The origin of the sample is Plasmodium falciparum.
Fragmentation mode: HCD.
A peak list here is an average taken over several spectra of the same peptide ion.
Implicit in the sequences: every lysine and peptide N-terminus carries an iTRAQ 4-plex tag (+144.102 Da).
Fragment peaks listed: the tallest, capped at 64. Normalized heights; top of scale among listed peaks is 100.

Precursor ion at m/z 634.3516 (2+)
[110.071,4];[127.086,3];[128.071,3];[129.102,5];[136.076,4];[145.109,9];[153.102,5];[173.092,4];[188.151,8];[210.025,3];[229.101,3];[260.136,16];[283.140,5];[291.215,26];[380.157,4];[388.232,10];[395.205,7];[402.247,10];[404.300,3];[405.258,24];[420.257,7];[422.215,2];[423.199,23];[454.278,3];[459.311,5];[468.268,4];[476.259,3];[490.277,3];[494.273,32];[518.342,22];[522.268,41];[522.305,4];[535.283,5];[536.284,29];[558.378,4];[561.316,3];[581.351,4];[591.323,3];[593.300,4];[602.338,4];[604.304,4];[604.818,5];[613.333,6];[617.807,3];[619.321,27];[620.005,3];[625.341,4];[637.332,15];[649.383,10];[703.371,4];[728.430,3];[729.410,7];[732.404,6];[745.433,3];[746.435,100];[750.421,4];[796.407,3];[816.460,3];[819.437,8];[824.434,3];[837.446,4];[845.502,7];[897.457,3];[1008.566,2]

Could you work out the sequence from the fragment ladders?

The precursor ion at m/z 634.3516 carries charge 2+, so its neutral mass is 1266.689 Da.

From a start of water plus a proton (19.018), the y ions read from the C-terminal end:
y1 291.215: +272.197 = K(+144.10)
y2 405.258: +114.043 = N
y3 518.342: +113.084 = L/I
y4 649.383: +131.041 = M
y5 746.435: +97.052 = P
y6 845.502: +99.067 = V
y7 1008.566: +163.064 = Y
MH+ minus the last y ion: 259.13 = D with the terminal +144.10

From the N-terminus, the b series, with one proton (1.007) as its origin:
b1 260.136: +259.129 = D with the terminal +144.10
b2 423.199: +163.063 = Y
b3 522.268: +99.069 = V
b4 619.321: +97.053 = P

The matching sequence is DYVPMINK, which has a calculated mass of 1266.689 Da. Caveat: nothing in these steps tells L from I.

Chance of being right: 99%
Explained peaks:
- 136.076: Imm-Y
- 145.109: intact tag
- 229.101: int. PM
- 260.136: b1
- 291.215: y1
- 388.232: y2-NH3
- 395.205: a2
- 405.258: y2
- 423.199: b2
- 494.273: a3
- 518.342: y3
- 522.268: b3
- 591.323: a4
- 619.321: b4
- 625.341: precursor-H2O 2+
- 649.383: y4
- 729.410: y5-NH3
- 746.435: y5
- 845.502: y6
- 1008.566: y7